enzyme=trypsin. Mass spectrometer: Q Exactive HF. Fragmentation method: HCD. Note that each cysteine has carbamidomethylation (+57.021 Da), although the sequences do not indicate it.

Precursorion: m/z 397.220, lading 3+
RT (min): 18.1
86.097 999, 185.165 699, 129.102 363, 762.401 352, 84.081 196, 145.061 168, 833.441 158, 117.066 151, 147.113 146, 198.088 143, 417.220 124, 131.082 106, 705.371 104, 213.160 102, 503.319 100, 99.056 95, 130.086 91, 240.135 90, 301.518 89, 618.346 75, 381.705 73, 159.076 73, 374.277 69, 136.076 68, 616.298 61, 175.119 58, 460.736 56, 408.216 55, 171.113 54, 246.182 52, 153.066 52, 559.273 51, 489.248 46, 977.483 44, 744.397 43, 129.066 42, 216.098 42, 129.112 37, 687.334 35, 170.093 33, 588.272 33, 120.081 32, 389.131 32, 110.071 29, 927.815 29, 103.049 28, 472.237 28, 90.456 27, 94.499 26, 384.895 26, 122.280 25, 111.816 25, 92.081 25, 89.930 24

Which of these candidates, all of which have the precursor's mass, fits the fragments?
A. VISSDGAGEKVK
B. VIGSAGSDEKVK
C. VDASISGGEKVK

Which one? B, VIGSAGSDEKVK. b and y ions matched in the spectrum: 9 for A, 15 for B and 5 for C.

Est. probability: 99%
Peak annotations:
Imm-K-NH3	84.081
Imm-L/I	86.097
internal-GS-CO	117.066
internal-AG	129.066
y1-H2O	129.102
y1-NH3	130.086
internal-SA-CO	131.082
internal-GS	145.061
y1	147.113
internal-SA	159.076
internal-IG	171.113
a2	185.165
internal-GSA-H2O	198.088
b2	213.160
internal-GSA	216.098
y2	246.182
y3	374.277
y7++	381.705
internal-GSDE	389.131
y8-H2O++	408.216
y8++	417.220
y9++	460.736
internal-DEKV	472.237
y10++	489.248
y4	503.319
y5	618.346
b8	687.334
y6	705.371
y7-H2O	744.397
y7	762.401
y8	833.441
y10	977.483